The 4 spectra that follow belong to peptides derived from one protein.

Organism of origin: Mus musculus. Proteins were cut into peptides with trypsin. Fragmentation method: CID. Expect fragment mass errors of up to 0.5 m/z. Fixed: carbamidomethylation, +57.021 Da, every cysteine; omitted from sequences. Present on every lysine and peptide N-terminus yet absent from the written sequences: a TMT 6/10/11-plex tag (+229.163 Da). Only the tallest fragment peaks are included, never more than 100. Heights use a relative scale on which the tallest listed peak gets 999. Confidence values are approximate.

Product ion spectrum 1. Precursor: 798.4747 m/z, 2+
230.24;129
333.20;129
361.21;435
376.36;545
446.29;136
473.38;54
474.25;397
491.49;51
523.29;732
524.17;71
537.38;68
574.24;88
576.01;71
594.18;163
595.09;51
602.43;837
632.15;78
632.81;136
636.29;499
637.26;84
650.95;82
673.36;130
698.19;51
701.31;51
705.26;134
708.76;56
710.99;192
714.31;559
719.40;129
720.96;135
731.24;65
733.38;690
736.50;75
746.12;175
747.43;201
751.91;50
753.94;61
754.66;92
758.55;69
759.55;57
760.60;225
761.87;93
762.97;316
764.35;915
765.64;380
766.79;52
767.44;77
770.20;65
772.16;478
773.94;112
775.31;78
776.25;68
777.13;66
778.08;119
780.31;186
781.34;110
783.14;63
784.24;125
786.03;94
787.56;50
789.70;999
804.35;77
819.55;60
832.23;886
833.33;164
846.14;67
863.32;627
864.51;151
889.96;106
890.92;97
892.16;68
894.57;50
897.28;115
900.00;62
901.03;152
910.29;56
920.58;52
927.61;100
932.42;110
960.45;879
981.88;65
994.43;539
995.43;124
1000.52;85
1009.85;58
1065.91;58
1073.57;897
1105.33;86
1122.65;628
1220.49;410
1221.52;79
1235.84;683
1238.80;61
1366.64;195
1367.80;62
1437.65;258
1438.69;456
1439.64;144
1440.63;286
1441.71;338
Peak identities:
mz,ion
333.20,a1
361.21,b1
376.36,y1
446.29,a2
474.25,b2
523.29,y2
524.17,y2 isotope
574.24,a3
602.43,b3
636.29,y3
637.26,y3 isotope
733.38,b4
747.43,y4-17
764.35,y4
789.70,prec-18^2
804.35,a5
832.23,b5
833.33,b5 isotope
863.32,y5
864.51,y5 isotope
960.45,b6
994.43,y6
995.43,y6 isotope
1073.57,b7
1122.65,y7
1220.49,b8
1221.52,b8 isotope
1235.84,y8
Best hit: MLQMVQLFK (0.99)

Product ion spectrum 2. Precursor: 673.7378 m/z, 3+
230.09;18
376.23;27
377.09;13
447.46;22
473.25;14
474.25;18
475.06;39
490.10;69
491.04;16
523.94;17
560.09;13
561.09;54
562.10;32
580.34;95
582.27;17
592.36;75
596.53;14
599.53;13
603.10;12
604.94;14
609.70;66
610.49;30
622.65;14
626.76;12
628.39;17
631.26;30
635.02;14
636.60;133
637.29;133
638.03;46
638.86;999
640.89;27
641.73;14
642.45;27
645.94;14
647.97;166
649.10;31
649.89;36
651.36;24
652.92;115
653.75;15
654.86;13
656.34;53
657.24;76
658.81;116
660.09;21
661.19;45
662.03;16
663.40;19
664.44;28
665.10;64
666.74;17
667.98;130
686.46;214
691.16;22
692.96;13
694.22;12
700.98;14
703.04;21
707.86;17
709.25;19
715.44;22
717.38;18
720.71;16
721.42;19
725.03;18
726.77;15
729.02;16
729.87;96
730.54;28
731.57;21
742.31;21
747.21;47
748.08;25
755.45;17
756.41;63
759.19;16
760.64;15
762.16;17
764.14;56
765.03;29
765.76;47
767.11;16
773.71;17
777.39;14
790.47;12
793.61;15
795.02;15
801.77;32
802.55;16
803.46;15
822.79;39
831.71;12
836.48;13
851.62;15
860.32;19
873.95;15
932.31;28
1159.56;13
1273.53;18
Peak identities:
mz,ion
376.23,y1
490.10,y2
491.04,y2 isotope
561.09,y3
580.34,b8^2
636.60,b9^2
647.97,y4
649.10,y4 isotope
686.46,b10^2
729.87,b11^2
747.21,y5
748.08,y5 isotope
Best hit: DRLGFEVILVSANK (0.99)

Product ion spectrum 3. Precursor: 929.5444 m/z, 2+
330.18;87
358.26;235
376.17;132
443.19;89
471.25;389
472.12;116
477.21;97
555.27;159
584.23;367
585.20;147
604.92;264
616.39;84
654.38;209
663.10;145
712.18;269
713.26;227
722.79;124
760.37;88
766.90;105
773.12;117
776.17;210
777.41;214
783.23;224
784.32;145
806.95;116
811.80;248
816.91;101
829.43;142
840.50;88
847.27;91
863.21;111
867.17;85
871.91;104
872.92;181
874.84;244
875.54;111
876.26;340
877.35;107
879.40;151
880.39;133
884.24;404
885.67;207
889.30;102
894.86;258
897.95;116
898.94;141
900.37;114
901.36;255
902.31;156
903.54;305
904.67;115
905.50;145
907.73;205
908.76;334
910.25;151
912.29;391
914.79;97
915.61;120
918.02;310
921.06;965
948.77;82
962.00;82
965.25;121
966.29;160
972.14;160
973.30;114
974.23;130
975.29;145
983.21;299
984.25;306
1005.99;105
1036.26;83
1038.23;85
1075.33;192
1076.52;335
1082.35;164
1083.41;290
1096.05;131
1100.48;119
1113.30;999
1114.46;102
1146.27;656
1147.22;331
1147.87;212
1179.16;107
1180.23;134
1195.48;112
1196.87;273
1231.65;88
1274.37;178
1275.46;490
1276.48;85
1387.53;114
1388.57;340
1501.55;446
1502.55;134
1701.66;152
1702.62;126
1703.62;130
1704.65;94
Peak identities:
mz,ion
443.19,a2
471.25,b2
472.12,b2 isotope
584.23,b3
585.20,b3 isotope
663.10,y5
712.18,b4
776.17,y6
783.23,b5
784.32,b5 isotope
867.17,b6-17
884.24,b6
966.29,b7-17
974.23,y8
983.21,b7
1075.33,y9
1082.35,b8
1146.27,y10
1147.22,y10 isotope
1195.48,b9
1274.37,y11
1387.53,y12
Best hit: QLLQATVVLCQSLR (0.99)

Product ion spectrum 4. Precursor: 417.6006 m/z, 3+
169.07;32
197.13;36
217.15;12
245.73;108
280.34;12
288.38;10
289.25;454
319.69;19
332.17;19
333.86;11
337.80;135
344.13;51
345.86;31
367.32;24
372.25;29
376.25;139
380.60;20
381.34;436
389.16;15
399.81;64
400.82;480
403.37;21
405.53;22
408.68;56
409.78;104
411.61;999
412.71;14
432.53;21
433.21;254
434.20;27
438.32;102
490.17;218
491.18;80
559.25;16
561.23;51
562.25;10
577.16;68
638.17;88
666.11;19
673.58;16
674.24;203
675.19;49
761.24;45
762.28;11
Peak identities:
mz,ion
245.73,y3^2
289.25,y4^2
337.80,b4^2
345.86,y5^2
372.25,b5-18^2
376.25,y1
381.34,b5^2
400.82,b6-18^2
409.78,b6^2
411.61,prec-18^3
433.21,y2
434.20,y2 isotope
438.32,b7^2
490.17,y3
491.18,y3 isotope
561.23,b3
562.25,b3 isotope
577.16,y4
674.24,b4
675.19,b4 isotope
761.24,b5
762.28,b5 isotope
Best hit: LAFLSGGK (0.99)

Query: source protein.
SEC14 domain and spectrin repeat-containing protein 1 (Sestd1, Q80UK0).

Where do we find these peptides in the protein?
LAFLSGGK (14-21), DRLGFEVILVSANK (118-131), MLQMVQLFK (493-501), QLLQATVVLCQSLR (557-570).

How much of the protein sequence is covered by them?
6% (45 of 696 residues).